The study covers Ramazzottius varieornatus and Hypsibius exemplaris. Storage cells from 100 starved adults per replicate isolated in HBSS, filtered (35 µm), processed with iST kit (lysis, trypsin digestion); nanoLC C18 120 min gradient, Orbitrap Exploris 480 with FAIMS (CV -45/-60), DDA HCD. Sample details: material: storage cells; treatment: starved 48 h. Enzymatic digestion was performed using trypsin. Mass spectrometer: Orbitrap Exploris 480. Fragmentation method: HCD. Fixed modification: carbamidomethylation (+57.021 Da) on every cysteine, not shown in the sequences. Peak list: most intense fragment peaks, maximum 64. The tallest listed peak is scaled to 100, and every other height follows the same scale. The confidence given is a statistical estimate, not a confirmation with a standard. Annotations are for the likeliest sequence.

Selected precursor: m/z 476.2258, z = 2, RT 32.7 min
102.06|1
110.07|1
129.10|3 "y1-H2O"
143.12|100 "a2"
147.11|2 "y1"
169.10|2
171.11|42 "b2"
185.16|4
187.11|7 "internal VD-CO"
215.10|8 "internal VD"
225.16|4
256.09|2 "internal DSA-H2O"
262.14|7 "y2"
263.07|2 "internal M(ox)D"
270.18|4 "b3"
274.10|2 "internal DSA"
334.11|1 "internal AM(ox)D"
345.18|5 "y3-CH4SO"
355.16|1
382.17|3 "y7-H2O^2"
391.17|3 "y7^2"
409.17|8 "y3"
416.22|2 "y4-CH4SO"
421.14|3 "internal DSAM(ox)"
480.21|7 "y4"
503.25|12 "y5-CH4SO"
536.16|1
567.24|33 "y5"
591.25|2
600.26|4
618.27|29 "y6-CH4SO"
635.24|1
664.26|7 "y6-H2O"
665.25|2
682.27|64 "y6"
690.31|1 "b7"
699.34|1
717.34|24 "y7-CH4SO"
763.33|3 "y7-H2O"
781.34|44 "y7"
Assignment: GLVDSAM(ox)DK
Match probability: 0.99
Alternatives: none found
PTMs: oxidation on M7; Formula: C38H66N10O16S; Calculated monoisotopic mass: 950.4379 Da; Precursor mass error: -0.9 ppm; Intensity explained: 94%; Backbone bonds with an ion: 7 of 8; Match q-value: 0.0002; Organism: Ramazzottius varieornatus